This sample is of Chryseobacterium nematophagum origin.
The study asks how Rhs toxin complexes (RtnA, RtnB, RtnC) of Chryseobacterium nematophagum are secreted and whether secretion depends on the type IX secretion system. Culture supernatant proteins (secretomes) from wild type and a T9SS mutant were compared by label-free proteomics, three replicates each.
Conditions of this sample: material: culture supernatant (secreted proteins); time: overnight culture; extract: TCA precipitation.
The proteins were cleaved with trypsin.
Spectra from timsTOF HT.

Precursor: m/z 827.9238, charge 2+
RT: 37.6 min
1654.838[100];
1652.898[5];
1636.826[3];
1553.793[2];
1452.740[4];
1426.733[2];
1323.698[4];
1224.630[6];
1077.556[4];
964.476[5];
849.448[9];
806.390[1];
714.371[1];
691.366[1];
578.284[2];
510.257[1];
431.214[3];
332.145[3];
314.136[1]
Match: TTEVFLDPNKFSEK [99%]
Calculated mass: 1653.8250 Da
Share of listed intensity explained: 93%
Bonds covered: 8 of 13
Observed mass: 1653.833 Da
Order not shown by the fragments: P8-K10, F11-K14
Matched peaks: 510.26 is y4 | 849.45 is y7 | 964.48 is y8 | 1077.56 is y9 | 1224.63 is y10 | 1323.70 is y11 | 1452.74 is y12 | 1553.79 is y13 | 332.15 is b3 | 431.21 is b4 | 578.28 is b5 | 691.37 is b6 | 806.39 is b7 | 314.14 is b3-H2O | 1654.84 is p